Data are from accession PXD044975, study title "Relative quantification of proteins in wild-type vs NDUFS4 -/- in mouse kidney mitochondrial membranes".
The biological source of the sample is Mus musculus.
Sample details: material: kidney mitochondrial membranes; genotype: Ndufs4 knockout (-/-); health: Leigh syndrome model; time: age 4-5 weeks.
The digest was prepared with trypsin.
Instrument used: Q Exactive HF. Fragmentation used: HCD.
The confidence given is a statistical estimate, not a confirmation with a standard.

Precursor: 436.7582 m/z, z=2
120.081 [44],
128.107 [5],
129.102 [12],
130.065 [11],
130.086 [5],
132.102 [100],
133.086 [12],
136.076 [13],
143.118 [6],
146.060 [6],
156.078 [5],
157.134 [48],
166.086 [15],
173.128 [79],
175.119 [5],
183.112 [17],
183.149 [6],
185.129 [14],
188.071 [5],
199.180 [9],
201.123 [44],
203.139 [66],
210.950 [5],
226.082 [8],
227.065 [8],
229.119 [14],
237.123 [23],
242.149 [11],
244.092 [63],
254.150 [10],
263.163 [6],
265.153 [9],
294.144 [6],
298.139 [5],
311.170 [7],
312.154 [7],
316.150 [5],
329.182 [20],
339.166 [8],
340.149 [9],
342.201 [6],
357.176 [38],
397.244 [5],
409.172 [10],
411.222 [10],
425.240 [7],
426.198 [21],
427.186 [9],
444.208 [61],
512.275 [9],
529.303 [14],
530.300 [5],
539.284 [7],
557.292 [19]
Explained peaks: [(132.102, "y1+"), (173.128, "a2+"), (183.112, "b2-H2O+"), (185.129, "y2-H2O+"), (201.123, "b2+"), (203.139, "y2+"), (229.119, "int. DI"), (242.149, "int. LQ"), (244.092, "int. QD"), (311.170, "b3-H2O+"), (312.154, "b3-NH3+"), (329.182, "b3+"), (342.201, "int. DII"), (357.176, "int. LQD"), (426.198, "b4-H2O+"), (427.186, "b4-NH3+"), (444.208, "b4+"), (539.284, "b5-H2O+"), (557.292, "b5+")]
Match: SLQDIIAI
Probability correct: 99%
Mods: none
Calculated mass: 871.5015 Da
Error: +0.4 ppm
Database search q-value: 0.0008
Protein: ATP synthase F(1) complex catalytic subunit beta, mitochondrial (Atp5f1b, P56480)
Protein positions: 433-440
Taxon: Mus musculus
Neutral mass: 871.502 Da